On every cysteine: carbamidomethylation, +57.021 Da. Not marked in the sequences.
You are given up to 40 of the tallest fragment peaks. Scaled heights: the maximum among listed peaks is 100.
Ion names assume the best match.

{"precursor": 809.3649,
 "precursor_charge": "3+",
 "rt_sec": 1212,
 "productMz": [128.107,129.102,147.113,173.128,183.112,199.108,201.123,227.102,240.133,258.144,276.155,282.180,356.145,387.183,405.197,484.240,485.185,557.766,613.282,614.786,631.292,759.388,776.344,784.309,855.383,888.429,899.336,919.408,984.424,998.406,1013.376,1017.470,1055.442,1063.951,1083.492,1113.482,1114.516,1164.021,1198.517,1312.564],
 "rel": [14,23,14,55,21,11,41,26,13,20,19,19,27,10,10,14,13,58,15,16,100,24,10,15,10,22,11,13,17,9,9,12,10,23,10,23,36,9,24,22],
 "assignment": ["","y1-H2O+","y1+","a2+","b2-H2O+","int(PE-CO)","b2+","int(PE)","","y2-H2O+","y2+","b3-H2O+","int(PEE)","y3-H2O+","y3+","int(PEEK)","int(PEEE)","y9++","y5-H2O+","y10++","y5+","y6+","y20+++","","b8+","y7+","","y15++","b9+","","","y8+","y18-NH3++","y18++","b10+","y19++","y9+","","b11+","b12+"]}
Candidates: {"VTVSSDHEEVDNPEEKPEEEK": 0.99}
Calculated mass: 2425.0769 Da
Precursor mass error: -1.6 ppm
Matched intensity: 90%
Backbone bonds with an ion: 16 of 20
Neutral mass: 2425.073 Da
Residues the ladder does not order: S4-D6, H7-E8, P17-E18

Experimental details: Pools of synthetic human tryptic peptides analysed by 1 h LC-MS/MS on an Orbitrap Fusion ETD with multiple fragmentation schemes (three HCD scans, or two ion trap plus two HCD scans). Experimental condition: run type: standard. The fragments were produced by HCD. No biological sample was used; the peptides were synthesised.